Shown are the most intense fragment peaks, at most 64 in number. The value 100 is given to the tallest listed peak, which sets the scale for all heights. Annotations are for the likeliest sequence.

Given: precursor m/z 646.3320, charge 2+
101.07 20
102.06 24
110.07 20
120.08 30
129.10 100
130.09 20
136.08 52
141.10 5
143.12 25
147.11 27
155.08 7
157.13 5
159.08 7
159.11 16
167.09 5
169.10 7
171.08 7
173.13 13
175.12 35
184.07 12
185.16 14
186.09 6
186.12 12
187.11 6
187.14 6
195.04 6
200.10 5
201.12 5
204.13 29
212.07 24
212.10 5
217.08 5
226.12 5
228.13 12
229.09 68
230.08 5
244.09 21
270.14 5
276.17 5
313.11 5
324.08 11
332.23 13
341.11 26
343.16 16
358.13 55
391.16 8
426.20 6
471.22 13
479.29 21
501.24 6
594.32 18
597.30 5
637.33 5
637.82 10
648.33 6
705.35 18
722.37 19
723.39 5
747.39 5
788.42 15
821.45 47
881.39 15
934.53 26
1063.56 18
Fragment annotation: y1-H2O 129.10, b2 229.09, b3 358.13, y7 821.45, immonium F 120.08, y2 204.13, y1 147.11, y8 934.53, b3-NH3 341.11, b2-NH3 212.07, y4 479.29, internal NE 244.09, immonium Q 101.07, y1-NH3 130.09, y6 722.37, y9 1063.56, y6-NH3 705.35, y5 594.32, internal VQD 343.16, b4 471.22, y3 332.23, y2-H2O 186.12, internal VQ 228.13, parent-NH3²⁺ 637.82, internal QDF 391.16, y2-NH3 187.11, internal FK 276.17, parent-H2O²⁺ 637.33
Interpretation: NNEIVQDFKGK
Confidence: 90%
Lower-ranked matches: n/a
Modified residues: none
Formula: C56H90N16O19
Calculated monoisotopic mass: 1290.6568 Da
Mass error: -5.7 ppm
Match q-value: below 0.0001
Organism: Phaeodactylum tricornutum
Stretches of unproven order: none

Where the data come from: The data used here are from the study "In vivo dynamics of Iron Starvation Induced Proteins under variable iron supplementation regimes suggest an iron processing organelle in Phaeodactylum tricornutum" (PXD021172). Sample organism: Phaeodactylum tricornutum. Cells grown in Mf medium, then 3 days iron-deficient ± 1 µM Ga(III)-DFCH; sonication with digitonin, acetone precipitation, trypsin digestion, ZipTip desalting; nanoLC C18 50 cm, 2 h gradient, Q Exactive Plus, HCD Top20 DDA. Sample conditions: material: cells. Proteolysis was carried out with trypsin. MS used: Q Exactive Plus.